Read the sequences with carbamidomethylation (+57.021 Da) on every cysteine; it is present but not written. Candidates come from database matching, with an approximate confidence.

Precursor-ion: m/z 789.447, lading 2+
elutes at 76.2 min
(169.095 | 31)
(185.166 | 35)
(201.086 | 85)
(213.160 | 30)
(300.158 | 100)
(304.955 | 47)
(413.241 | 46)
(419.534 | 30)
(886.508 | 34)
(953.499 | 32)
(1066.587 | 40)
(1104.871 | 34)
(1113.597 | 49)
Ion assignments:
953.499  y9
1066.587  y10
201.086  b2
300.158  b3
413.241  b4
185.166  int. VL-CO
213.160  int. VL
Sequences that fit: {"AEVLVLVEHAEGALK": "90%"}
Formula: C71H120N18O22
Intensity explained: 62%
Bond coverage: 5 of 14
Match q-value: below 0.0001

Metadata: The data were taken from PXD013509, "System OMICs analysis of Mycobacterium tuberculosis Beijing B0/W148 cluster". The biological source of the sample is Mycobacterium tuberculosis. Cells grown statically in Middlebrook 7H9 with OADC, bead-beating lysis, SDS/DTT, 1D SDS-PAGE, in-gel trypsin digestion (fractionated or total load), C18 cleanup; nano-LC C18 with Q Exactive HF, data-dependent top-25 HCD. Sample conditions: material: cells; medium: Middlebrook 7H9 with OADC; extract: whole-cell lysate, in-gel trypsin digest. The proteins underwent trypsin digestion.